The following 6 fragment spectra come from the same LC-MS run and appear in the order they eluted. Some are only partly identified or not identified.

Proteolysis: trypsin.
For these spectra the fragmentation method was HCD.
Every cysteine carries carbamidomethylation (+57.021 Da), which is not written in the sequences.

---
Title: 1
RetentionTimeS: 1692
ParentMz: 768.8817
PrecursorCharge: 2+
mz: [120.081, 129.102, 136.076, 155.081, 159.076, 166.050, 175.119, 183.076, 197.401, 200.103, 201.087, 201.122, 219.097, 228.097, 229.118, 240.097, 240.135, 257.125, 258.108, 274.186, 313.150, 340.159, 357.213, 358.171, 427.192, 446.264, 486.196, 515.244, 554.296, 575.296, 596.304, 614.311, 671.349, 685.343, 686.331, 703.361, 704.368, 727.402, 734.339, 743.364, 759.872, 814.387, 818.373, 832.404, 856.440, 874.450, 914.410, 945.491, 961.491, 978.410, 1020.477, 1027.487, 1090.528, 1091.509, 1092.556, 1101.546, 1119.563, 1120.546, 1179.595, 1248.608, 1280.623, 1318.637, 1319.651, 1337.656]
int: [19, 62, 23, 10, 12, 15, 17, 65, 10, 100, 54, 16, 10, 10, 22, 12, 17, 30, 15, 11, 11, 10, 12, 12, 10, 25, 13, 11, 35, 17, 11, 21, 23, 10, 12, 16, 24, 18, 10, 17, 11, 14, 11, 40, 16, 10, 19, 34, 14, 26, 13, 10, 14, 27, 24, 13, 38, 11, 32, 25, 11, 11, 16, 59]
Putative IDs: {"AQGTSFIEQEKVEA": "99%"}
Mods: none; Chemical formula: C66H105N17O25; Precursor mass error: +1.4 ppm; Precursor neutral mass: 1535.749 Da; Cleavage: one end was not made by the enzyme; Order not fixed by the main ion series: A1-Q2, K11-V12, E13-A14
Fragment matches: [(200.103, "b_2"), (183.076, "b_2-17"), (1337.656, "y_12"), (201.087, "y_2-18"), (832.404, "y_7"), (945.491, "y_8"), (1179.595, "y_10"), (257.125, "b_3"), (1091.509, "b_10"), (446.264, "y_4"), (1092.556, "y_9"), (229.118, "int(VE)"), (120.081, "immonium F"), (575.296, "y_5"), (1319.651, "y_12-18"), (703.361, "y_6"), (201.122, "int(VE-28)"), (258.108, "int(EQ)"), (814.387, "y_7-18"), (240.097, "b_3-17"), (159.076, "int(GT)"), (358.171, "b_4"), (357.213, "int(EKV)"), (686.331, "y_6-17"), (515.244, "int(EQEK)"), (1280.623, "y_11"), (759.872, "prec-18^2+"), (340.159, "b_4-18"), (685.343, "y_6-18"), (219.097, "y_2"), (427.192, "b_5-18")]

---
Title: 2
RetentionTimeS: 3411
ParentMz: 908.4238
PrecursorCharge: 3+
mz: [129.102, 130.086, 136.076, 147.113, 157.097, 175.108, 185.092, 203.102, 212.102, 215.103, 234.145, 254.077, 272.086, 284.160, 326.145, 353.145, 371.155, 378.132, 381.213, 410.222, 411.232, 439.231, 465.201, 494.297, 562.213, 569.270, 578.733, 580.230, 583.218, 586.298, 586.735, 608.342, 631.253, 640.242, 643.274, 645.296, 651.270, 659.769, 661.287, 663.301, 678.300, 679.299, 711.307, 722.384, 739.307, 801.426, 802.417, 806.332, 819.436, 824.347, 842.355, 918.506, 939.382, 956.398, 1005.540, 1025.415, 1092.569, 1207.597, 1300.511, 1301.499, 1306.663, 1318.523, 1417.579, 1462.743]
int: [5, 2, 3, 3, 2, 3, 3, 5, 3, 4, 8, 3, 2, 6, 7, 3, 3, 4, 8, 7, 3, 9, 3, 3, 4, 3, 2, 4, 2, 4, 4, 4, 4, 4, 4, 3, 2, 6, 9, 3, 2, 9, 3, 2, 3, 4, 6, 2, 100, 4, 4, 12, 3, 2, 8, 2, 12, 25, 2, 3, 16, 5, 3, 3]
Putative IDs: {"TTVM[Dioxidation]DVYNSM[Oxidation]AGVVDSSVPNNLFSK": "90%"}
Mods: dioxidation on M4 and oxidation on M10; Chemical formula: C115H183N29O43S2; Precursor mass error: +1.1 ppm; Precursor neutral mass: 2722.250 Da; Order not fixed by the main ion series: V3-M4, S9-A11
Fragment matches: [(819.436, "y_7"), (1207.597, "y_11"), (1306.663, "y_12"), (918.506, "y_8"), (1092.569, "y_10"), (661.287, "b_6-18"), (679.299, "b_6"), (439.231, "int(PNNL)"), (234.145, "y_2"), (1005.540, "y_9"), (381.213, "y_3"), (410.222, "y_7^2+"), (326.145, "int(PNN)"), (284.160, "b_3-18"), (802.417, "y_7-17"), (1318.523, "b_12"), (129.102, "y_1-18"), (203.102, "b_2"), (215.103, "int(DV)"), (586.298, "int(PNNLF)"), (580.230, "b_5"), (562.213, "b_5-18"), (378.132, "int(VM[Dioxidation]D)"), (608.342, "y_5"), (842.355, "b_7"), (801.426, "y_7-18"), (824.347, "b_7-18"), (185.092, "b_2-18"), (1301.499, "b_12-17"), (465.201, "b_4"), (175.108, "a_2"), (1417.579, "b_13"), (1462.743, "y_14"), (136.076, "immonium Y"), (494.297, "y_4"), (147.113, "y_1"), (939.382, "b_8-17"), (212.102, "int(PN)"), (1025.415, "b_9-18"), (157.097, "int(GV)"), (130.086, "y_1-17"), (722.384, "y_6"), (956.398, "b_8"), (1300.511, "b_12-18")]

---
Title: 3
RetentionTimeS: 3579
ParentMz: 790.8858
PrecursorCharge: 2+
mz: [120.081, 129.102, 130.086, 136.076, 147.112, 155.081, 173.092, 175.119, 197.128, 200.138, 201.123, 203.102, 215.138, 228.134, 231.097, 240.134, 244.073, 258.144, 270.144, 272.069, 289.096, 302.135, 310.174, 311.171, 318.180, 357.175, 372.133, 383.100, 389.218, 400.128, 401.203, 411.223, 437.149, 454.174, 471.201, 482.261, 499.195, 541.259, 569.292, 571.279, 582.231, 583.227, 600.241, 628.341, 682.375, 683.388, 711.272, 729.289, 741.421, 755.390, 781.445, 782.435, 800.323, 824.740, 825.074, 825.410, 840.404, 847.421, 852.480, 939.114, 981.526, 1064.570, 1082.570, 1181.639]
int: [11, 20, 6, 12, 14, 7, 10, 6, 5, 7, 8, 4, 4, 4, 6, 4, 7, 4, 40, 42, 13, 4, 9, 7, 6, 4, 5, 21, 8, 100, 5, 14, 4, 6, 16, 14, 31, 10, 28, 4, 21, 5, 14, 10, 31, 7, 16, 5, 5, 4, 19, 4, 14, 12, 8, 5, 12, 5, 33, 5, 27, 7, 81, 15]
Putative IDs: {"CQQ[Ammonia-loss]VTEAVLSATYK": "65%", "CQ[Ammonia-loss]QVTEAVLSATYK": "5%"}
Precursor neutral mass: 1579.757 Da
Fragment matches under the best match: [(400.128, "b_3"), (1082.570, "y_10"), (272.069, "b_2-17"), (852.480, "y_8"), (682.375, "y_6"), (499.195, "b_4"), (569.292, "y_5"), (981.526, "y_9"), (582.231, "b_5-18"), (383.100, "b_3-17"), (129.102, "y_1-18"), (781.445, "y_7"), (711.272, "b_6-18"), (471.201, "a_4"), (1181.639, "y_11"), (600.241, "b_5"), (411.223, "y_3"), (482.261, "y_4"), (800.323, "b_7"), (147.112, "y_1"), (289.096, "b_2"), (136.076, "immonium Y"), (173.092, "int(AT)"), (310.174, "y_2"), (201.123, "int(VT)"), (155.081, "int(AT-18)"), (231.097, "int(TE)"), (130.086, "y_1-17"), (372.133, "a_3"), (401.203, "int(VTEA)"), (729.289, "b_6"), (203.102, "int(TE-28)"), (302.135, "int(TEA)")]

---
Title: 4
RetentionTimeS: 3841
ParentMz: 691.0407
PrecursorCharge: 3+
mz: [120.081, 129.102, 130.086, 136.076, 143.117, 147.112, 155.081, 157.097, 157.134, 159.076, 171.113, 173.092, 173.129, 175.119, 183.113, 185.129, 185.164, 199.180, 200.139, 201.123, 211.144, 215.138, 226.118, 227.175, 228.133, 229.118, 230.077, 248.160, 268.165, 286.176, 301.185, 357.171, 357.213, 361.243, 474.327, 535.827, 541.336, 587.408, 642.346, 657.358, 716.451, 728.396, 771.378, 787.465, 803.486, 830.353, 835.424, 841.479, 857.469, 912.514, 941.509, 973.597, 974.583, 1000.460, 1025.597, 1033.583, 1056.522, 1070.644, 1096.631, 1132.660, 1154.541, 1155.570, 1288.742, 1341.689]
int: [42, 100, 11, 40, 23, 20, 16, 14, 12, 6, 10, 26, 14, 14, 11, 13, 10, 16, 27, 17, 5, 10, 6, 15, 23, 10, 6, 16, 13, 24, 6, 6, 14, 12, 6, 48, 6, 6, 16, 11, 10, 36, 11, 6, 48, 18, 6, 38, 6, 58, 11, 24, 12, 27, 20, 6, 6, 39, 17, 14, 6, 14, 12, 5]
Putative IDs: {"GIKDDIENDPGLSELLLTK at M+1": "99%"}
Mods: none; Chemical formula: C90H152N22O33; Precursor neutral mass: 2070.100 Da (M+1 peak); Order not fixed by the main ion series: G1-I2, K3-I6, N8-D9
Fragment matches: [(129.102, "y_1-18"), (535.827, "y_10^2+"), (803.486, "y_7"), (1070.644, "y_10"), (1000.460, "b_9"), (973.597, "y_9"), (143.117, "a_2"), (147.112, "y_1"), (642.346, "b_6"), (248.160, "y_2"), (357.213, "int(IKD)"), (268.165, "int(PGL)"), (361.243, "y_3"), (130.086, "y_1-17"), (771.378, "b_7"), (171.113, "b_2"), (716.451, "y_6"), (587.408, "y_5"), (474.327, "y_4"), (1154.541, "b_11")]

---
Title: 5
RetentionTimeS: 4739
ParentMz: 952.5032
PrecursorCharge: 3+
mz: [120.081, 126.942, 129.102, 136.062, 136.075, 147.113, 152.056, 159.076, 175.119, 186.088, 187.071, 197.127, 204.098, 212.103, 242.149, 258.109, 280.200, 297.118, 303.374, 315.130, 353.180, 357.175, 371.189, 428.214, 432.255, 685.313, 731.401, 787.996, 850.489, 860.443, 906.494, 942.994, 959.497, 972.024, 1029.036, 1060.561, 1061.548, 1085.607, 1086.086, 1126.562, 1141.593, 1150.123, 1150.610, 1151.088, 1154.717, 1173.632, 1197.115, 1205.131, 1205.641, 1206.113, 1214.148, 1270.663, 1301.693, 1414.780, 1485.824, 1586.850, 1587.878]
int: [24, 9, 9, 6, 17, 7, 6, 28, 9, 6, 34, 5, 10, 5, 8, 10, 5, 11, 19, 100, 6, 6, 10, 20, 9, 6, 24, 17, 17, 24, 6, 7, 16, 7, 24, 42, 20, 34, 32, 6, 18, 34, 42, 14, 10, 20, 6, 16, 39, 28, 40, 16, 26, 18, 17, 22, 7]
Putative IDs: {"DAQIQELNNELTALQLTVEGLEKER at M+1": "99%"}
Mods: none; Chemical formula: C121H204N34O45; Source protein: Microtubule-associated protein RP/EB family member 3 (MAPRE3, A0A2B4SHX4); Precursor neutral mass: 2854.488 Da (M+1 peak); Order not fixed by the main ion series: D1-A2, N9-E10, G20-E22, K23-E24
Fragment matches: [(315.130, "b_3"), (1060.561, "y_9"), (1214.148, "y_21^2+"), (1205.641, "y_21-17^2+"), (1150.123, "y_20^2+"), (1085.607, "y_19^2+"), (187.071, "b_2"), (159.076, "a_2"), (1301.693, "y_11"), (1029.036, "y_18^2+"), (860.443, "y_7"), (731.401, "y_6"), (1586.850, "y_14"), (428.214, "b_4"), (1173.632, "y_10"), (1414.780, "y_12"), (1141.593, "y_20-17^2+"), (850.489, "y_15^2+"), (1485.824, "y_13"), (959.497, "y_8"), (1270.663, "y_22^2+"), (1205.131, "y_21-18^2+"), (297.118, "b_3-18"), (371.189, "int(IQE)"), (258.109, "int(QE)"), (432.255, "y_3"), (175.119, "y_1"), (242.149, "int(QI)"), (972.024, "y_17^2+"), (353.180, "int(IQE-18)"), (685.313, "b_6"), (906.494, "y_16-17^2+"), (357.175, "int(ELN)")]

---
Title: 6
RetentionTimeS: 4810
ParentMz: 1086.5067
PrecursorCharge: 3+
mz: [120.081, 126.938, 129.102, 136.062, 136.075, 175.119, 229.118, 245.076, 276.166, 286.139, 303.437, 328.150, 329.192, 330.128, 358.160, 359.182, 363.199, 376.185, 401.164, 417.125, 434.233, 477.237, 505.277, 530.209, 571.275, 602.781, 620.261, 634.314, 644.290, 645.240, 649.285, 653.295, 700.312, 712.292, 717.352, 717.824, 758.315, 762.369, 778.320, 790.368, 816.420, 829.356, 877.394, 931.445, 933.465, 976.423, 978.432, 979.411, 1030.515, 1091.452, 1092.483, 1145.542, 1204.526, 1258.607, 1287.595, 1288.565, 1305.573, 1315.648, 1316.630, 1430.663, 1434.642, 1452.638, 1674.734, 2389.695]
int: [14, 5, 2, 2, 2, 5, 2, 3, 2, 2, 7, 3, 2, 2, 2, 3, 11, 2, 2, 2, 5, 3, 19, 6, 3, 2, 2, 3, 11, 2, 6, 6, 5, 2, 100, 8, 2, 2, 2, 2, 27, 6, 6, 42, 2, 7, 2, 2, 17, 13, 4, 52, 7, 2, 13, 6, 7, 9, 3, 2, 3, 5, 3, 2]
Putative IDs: {"ADVKDEEFDLTFLDEDDIDVDVPDAASTR at M+2": "90%"}
Mods: none; Chemical formula: C139H211N33O57; Precursor neutral mass: 3256.498 Da (M+2 peak); Order not fixed by the main ion series: A1-V3, K4-L13, D14-I18, P23-D24
Fragment matches: [(717.352, "y_7"), (1145.542, "y_11"), (931.445, "y_9"), (816.420, "y_8"), (505.277, "y_5"), (1030.515, "y_10"), (120.081, "immonium F"), (363.199, "y_3"), (175.119, "y_1"), (434.233, "y_4"), (245.076, "int(DE)"), (359.182, "y_7^2+"), (477.237, "int(FDLT)"), (229.118, "int(DL)"), (286.139, "b_3"), (358.160, "int(LDE)"), (762.369, "b_13^2+"), (276.166, "y_2"), (330.128, "int(DVD)"), (376.185, "int(FDL)")]